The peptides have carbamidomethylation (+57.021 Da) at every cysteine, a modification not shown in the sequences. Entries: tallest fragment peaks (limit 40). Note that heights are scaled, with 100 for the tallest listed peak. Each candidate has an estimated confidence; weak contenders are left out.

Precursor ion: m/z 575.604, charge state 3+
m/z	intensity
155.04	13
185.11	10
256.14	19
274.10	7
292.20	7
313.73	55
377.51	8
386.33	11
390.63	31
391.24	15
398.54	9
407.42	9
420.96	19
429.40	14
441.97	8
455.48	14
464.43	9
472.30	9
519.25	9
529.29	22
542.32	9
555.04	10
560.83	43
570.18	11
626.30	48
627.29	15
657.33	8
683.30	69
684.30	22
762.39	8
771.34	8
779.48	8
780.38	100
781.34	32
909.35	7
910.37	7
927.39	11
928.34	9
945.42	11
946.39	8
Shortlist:
1) GPHHLDNSSPGPGSEAR(+10)	very strong
Modified residues: a heavy SILAC label on R17
Theoretical neutral mass: 1723.7902 Da
Explained intensity: 70%
Cleavages seen: 12 of 16
Protein: Ataxin-2-like protein (ATXN2L, Q8WWM7)
Location: 383-399
Species: Homo sapiens
Measured neutral mass: 1723.790 Da
Identified fragments: [(155.04, "b2"), (185.11, "y1"), (256.14, "y2"), (274.10, "b3-H2O"), (292.20, "b3"), (313.73, "y6++"), (386.33, "b7++"), (390.63, "y8++"), (464.43, "b9-H2O++"), (472.30, "y4"), (529.29, "y5"), (542.32, "b5"), (626.30, "y6"), (657.33, "b6"), (683.30, "y7"), (684.30, "y7 M+1"), (771.34, "b7"), (780.38, "y8"), (781.34, "y8 M+1"), (927.39, "b9-H2O"), (945.42, "b9"), (946.39, "b9 M+1")]

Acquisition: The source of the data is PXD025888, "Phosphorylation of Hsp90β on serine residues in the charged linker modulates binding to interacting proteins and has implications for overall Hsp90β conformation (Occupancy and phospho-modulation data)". The sample was sourced from Homo sapiens. Note that the instrument was Orbitrap Fusion. Fragment tolerance: 0.5 m/z.